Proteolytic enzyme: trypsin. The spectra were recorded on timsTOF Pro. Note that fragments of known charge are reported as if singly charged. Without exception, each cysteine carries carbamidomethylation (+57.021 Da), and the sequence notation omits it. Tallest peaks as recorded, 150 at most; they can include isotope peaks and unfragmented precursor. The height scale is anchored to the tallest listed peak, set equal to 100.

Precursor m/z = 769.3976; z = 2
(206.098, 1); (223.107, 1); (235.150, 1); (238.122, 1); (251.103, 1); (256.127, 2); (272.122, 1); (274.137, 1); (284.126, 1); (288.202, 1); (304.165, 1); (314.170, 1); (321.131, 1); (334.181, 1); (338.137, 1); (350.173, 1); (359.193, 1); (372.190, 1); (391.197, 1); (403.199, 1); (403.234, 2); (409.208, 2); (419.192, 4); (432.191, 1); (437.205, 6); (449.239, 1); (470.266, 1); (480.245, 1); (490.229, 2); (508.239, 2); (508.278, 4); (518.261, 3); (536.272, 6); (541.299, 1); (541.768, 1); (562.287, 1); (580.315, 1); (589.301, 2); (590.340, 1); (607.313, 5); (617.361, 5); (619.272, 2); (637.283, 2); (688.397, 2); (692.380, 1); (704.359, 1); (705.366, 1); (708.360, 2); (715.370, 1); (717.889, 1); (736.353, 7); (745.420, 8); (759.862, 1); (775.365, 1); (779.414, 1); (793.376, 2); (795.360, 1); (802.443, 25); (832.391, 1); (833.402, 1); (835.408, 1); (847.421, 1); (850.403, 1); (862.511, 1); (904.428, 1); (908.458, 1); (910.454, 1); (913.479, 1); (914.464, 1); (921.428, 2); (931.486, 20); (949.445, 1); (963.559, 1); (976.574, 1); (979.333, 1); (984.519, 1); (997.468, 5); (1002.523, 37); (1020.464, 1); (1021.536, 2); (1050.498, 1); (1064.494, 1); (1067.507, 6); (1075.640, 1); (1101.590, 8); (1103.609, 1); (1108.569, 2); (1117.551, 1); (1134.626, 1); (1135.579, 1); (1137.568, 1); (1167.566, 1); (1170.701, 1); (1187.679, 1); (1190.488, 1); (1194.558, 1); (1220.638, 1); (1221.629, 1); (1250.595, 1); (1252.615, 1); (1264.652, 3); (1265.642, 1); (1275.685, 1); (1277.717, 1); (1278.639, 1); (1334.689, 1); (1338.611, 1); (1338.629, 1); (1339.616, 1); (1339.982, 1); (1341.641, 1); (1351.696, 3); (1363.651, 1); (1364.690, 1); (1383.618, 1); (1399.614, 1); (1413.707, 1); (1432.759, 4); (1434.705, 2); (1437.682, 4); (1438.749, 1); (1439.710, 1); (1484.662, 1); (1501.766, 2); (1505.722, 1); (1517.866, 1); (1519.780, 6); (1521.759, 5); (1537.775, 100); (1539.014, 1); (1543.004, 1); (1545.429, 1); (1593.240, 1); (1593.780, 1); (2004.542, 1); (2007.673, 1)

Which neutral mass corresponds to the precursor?
1536.781 Da, found by subtracting 1.00728 from the m/z and multiplying the difference by 2.

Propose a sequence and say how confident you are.
VSSYVAEGGAK[+86.0368]DIR [90%]

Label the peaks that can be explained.
223.107  int SY-CO
251.103  int SY
256.127  b3-H2O
274.137  b3
288.202  y2
338.137  int SSY
350.173  int SYV
403.234  y3
409.208  a4
419.192  b4-H2O
437.205  b4
508.278  a5
518.261  b5-H2O
536.272  b5
589.301  b6-H2O
607.313  b6
617.361  y4
688.397  y5
708.360  a7
736.353  b7
745.420  y6
775.365  b8-H2O
793.376  b8
802.443  y7
832.391  b9-H2O
850.403  b9
913.479  y8-H2O
914.464  y8-NH3
921.428  b10
931.486  y8
984.519  y9-H2O
1002.523  y9
1101.590  y10
1117.551  b11-H2O
1135.579  b11
1250.595  b12
1264.652  y11
1351.696  y12

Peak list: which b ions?
b3, b4, b5, b6, b7, b8, b9, b10, b11 and b12.

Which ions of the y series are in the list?
y2, y3, y4, y5, y6, y7, y8, y9, y10, y11 and y12.

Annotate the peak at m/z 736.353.
m/z 736.353, ion b7, the first 7 residues (VSSYVAE), charge 1+.

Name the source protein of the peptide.
Aldehyde dehydrogenase family 16 member A1 (Aldh16a1, Q571I9), residues 554 to 567.